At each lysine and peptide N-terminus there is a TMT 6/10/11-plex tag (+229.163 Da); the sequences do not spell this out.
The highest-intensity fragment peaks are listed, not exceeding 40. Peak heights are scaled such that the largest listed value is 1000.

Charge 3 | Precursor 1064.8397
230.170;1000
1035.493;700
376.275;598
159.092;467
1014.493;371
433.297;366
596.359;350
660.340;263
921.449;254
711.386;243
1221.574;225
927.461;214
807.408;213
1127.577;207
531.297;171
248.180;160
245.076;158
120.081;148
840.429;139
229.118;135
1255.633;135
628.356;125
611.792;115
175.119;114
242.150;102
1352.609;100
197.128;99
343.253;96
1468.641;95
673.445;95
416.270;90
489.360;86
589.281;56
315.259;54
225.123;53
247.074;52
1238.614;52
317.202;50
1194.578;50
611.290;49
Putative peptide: SVDEFNNWMDEVELQLSSEDYGK - 99%
Modifications: only the fixed ones
Error: -1.2 ppm
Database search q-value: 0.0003
Source protein: Karst, isoform E (kst, A8JNJ6)
Species: Drosophila melanogaster
Neutral mass: 3191.497 Da
Order taken from the database: D10-L14
Annotated peaks:
230.170;1000 cleaved tag
1035.493;700 b7
376.275;598 y1
159.092;467 Imm-W
1014.493;371 y7
433.297;366 y2
596.359;350 y3
660.340;263 b4
921.449;254 b6
711.386;243 y4
1221.574;225 b8
927.461;214 y6
807.408;213 b5
1127.577;207 y8
531.297;171 b3
248.180;160 unassigned
245.076;158 DE internal
120.081;148 Imm-F
840.429;139 y5
229.118;135 EV internal
1255.633;135 y9
628.356;125 unassigned
611.792;115 unassigned
175.119;114 unassigned
242.150;102 LQ internal
1352.609;100 b9
197.128;99 unassigned
343.253;96 unassigned
1468.641;95 unassigned
673.445;95 unassigned
416.270;90 b2
489.360;86 unassigned
589.281;56 unassigned
315.259;54 unassigned
225.123;53 unassigned
247.074;52 MD internal
1238.614;52 y9-NH3
317.202;50 b1
1194.578;50 unassigned
611.290;49 unassigned

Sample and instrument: The biological source of the sample is Drosophila melanogaster. Experimental condition: run type: fraction series; strain: w1118; material: thorax (skeletal muscle), male; mixed conditions: age 1 week and 8 weeks; fraction: 12. Enzymatic digestion was performed using trypsin. Recorded with HCD fragmentation (instrument: Orbitrap Fusion).